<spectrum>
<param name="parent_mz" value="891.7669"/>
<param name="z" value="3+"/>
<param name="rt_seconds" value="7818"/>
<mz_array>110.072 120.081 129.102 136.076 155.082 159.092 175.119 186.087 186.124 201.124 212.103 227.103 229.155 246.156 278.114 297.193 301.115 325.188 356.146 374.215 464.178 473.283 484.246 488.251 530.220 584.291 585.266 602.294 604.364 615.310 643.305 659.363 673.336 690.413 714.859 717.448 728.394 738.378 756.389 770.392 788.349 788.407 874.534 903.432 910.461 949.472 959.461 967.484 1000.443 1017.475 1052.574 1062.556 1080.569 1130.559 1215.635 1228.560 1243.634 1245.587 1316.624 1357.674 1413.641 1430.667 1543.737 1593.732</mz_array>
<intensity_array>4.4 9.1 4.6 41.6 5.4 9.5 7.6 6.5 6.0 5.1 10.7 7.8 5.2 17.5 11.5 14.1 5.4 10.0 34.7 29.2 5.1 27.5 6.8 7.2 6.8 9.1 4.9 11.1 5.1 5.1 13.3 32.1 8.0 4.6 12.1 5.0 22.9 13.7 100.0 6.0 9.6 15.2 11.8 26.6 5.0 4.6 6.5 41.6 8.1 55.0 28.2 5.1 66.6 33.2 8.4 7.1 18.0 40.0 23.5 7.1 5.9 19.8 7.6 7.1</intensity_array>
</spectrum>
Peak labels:
* 136.076 = imm. Y
* 155.082 = int. PG
* 159.092 = imm. W
* 186.087 = int. NA
* 212.103 = int. PGG
* 246.156 = y2
* 278.114 = int. YN
* 301.115 = int. NAD
* 325.188 = int. IPGG
* 374.215 = y3
* 464.178 = int. YNAD
* 473.283 = y4
* 484.246 = b9^2
* 488.251 = int. PGGIY
* 530.220 = b4
* 602.294 = int. PGGIYN
* 615.310 = a5
* 643.305 = b5
* 659.363 = y5
* 714.859 = b13^2
* 728.394 = a6
* 738.378 = b6-18
* 756.389 = b6
* 770.392 = y6-18
* 788.407 = y6
* 903.432 = y7
* 910.461 = b8
* 949.472 = b9-18
* 959.461 = y17^2
* 967.484 = b9
* 1000.443 = y8-17
* 1017.475 = y8
* 1052.574 = a10
* 1062.556 = b10-18
* 1080.569 = b10
* 1130.559 = y9
* 1215.635 = a11
* 1228.560 = y10-17
* 1243.634 = b11
* 1245.587 = y10
* 1316.624 = y11
* 1357.674 = b12
* 1413.641 = y12-17
* 1430.667 = y12
* 1543.737 = b14
* 1593.732 = y13
First choice: EEDRIIPGGIYNADLNDEWVQRA (confident, 99%)
Molecular formula: C116H177N33O40 | Monoisotopic mass: 2672.2831 Da | Cleavages seen: 17 of 22 | Source protein: Cystatin-SN (CST1, P01037) | Location: 25-47 | Organism: Homo sapiens | Neutral mass: 2672.279 Da | Stretches of unproven order: E1-R4, P7-G8, R22-A23

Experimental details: Sample organism: Homo sapiens. Fragmentation type: HCD.